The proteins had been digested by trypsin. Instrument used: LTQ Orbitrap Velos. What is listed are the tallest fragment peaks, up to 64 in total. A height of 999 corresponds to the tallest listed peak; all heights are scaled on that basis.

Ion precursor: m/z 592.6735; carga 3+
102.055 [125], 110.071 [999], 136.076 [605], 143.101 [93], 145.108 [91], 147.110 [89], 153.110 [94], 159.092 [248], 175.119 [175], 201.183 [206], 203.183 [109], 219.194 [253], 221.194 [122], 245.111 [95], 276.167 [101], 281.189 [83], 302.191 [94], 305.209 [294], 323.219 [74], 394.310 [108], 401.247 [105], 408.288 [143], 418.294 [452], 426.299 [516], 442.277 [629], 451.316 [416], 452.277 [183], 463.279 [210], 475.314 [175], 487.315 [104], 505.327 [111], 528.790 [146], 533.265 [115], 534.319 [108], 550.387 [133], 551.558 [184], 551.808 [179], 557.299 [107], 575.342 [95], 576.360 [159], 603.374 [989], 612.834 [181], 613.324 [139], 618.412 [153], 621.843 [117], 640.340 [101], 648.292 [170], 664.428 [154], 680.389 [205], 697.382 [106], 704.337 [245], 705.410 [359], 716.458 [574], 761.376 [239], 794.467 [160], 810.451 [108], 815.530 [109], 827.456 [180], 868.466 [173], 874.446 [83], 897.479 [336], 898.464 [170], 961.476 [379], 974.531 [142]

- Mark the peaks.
  603.374: b3, 442.277: y4, 716.458: b4, 418.294: b1, 961.476: y9, 897.479: y9-CH4SO, 305.209: intact tag, 704.337: y6, 475.314: b2, 175.119: y1, 815.530: b5, 557.299: y5, 640.340: y6-CH4SO, 874.446: y8

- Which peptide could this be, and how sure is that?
  (+304.21)-IGQIVSGIM(+15.99)DPLGR 99%

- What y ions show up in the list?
  y1, y4, y5, y6, y8 and y9.